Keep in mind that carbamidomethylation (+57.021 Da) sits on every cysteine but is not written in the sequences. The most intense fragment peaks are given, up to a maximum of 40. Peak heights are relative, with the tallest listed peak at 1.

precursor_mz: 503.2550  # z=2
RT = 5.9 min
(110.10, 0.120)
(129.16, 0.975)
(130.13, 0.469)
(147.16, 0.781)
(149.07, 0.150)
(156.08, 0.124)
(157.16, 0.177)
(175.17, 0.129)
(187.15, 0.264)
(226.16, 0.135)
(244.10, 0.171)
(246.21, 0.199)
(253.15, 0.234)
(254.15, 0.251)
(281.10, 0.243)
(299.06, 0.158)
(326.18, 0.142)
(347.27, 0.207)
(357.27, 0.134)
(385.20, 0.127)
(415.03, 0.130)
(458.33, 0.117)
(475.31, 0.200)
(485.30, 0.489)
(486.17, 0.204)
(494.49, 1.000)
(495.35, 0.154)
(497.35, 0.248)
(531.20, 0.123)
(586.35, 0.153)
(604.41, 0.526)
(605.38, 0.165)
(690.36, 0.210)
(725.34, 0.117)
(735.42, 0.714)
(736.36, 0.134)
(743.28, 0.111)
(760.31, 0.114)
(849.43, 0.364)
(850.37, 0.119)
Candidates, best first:
  [Formyl]-KNMEQTVK (90%)
Calculated monoisotopic mass: 1004.4961 Da
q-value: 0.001
Measured neutral mass: 1004.495 Da
Order not fixed by the main ion series: none
Fragment ions:
129.16 → a1
147.16 → y1
157.16 → b1
246.21 → y2
253.15 → b2-H2O
254.15 → b2-NH3
347.27 → y3
385.20 → b3-NH3
458.33 → y4-NH3
475.31 → y4
494.49 → precursor-H2O++
531.20 → b4
586.35 → y5-H2O
604.41 → y5
605.38 → y5 13C
735.42 → y6
736.36 → y6 13C
743.28 → b6-NH3
760.31 → b6
849.43 → y7
850.37 → y7 13C

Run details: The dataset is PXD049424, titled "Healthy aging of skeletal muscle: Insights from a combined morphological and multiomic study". The sample material stems from Homo sapiens. Recorded for this sample: material: skeletal muscle biopsy; clinical group: healthy (no neuromuscular disorder); extract: whole tissue protein lysate, tryptic digest. Proteins were subjected to digestion with trypsin. Acquisition details: instrument Orbitrap Fusion Lumos, fragmentation HCD. MS2 resolution: low (0.5 m/z tolerance).